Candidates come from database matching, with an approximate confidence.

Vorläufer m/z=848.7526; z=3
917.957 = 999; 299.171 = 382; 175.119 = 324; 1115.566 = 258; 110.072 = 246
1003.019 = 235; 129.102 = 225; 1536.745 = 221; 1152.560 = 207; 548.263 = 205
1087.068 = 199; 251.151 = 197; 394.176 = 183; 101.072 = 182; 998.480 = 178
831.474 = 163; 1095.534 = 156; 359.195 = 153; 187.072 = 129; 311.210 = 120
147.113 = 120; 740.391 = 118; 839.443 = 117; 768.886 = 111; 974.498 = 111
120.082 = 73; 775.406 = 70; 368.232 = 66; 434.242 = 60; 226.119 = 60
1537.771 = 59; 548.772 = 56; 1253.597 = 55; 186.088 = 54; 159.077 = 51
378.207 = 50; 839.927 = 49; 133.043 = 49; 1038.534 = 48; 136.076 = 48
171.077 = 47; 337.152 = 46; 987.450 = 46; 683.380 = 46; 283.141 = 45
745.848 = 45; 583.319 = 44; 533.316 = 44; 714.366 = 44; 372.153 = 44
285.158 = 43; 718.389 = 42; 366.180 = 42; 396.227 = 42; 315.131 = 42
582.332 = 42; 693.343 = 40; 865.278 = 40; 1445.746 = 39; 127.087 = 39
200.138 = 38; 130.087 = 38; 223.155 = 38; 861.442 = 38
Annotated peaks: y19^2+ 917.957, int(P[Oxidation]GK) 299.171, y24^2+ 1115.566, y21^2+ 1003.019, y1-H2O 129.102, y16 1536.745, y12 1152.560, y11^2+ 548.263, y23^2+ 1087.068, imm(Q) 101.072, y10 998.480, y11 1095.534, b2 187.072, y1 147.113, y16^2+ 768.886, y20^2+ 974.498, int(PQ) 226.119, y13 1253.597, int(QG) 186.088, a2 159.077, y22^2+ 1038.534, int(P[Oxidation]G) 171.077, int(QGP) 283.141, y6 583.319, y7 714.366, b4 372.153, b3 315.131, y1-NH3 130.087, y18^2+ 861.442
Matches:
- GEQGPAGLP[Oxidation]GKP[Oxidation]GLTGPP[Oxidation]GNMGPQGPK | leaning
Measured neutral mass: 2543.236 Da

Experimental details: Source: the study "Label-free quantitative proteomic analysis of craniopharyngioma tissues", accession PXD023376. In terms of species, the sample is from Homo sapiens. Experimental condition: material: tumor tissue; clinical group: adamantinomatous craniopharyngioma. Proteins were cut into peptides with trypsin. Instrument: Q Exactive Plus; fragmentation: HCD.